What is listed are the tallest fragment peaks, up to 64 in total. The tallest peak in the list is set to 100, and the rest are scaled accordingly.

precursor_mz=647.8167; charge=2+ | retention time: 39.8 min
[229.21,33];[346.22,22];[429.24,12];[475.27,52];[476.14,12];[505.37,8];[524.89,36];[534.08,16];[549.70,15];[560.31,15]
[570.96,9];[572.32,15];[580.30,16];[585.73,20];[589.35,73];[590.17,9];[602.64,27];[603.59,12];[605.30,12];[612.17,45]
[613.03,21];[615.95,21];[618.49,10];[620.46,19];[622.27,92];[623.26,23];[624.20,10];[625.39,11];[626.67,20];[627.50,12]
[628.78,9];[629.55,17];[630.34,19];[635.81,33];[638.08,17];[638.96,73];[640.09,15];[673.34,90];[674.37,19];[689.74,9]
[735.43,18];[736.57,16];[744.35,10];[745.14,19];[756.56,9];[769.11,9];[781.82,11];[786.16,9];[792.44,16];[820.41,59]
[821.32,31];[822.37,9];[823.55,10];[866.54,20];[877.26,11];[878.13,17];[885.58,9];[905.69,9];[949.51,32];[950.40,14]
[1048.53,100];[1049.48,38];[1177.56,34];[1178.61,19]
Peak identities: y3 +VEV at 346.22; y4 +E at 475.27; y5 +F at 622.27; y6 +L at 735.43; y7 +M at 866.54; b2 +EV at 229.21; b4 +AE at 429.24; b5 +M at 560.31; b6 +L at 673.34; b7 +F at 820.41; b8 +E at 949.51; b9 +V at 1048.53; b10 +E at 1177.56; a7 at 792.44; parent-18^2 at 638.96; y4 M+1 at 476.14; y5 M+1 at 623.26; b6 M+1 at 674.37; b7 M+1 at 821.32; b8 M+1 at 950.40; b9 M+1 at 1049.48; b10 M+1 at 1178.61
Candidate: EVAEMLFEVEV (prob. 98%)
Molecular formula: C58H91N11O20S
Calculated monoisotopic mass: 1293.6163 Da
Explained intensity: 54%
Observed mass: 1293.619 Da
Residues the ladder does not order: E1-V2, A3-E4

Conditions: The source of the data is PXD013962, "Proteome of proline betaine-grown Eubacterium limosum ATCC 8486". In terms of species, the sample is from Eubacterium limosum. The sample: strain: ATCC 8486; material: cells; medium: defined medium with 50 mM proline betaine; treatment: growth substrate proline betaine. Digest: trypsin. Mass spectrometer: Orbitrap Fusion. The fragment scans are low resolution (about ±0.5 m/z).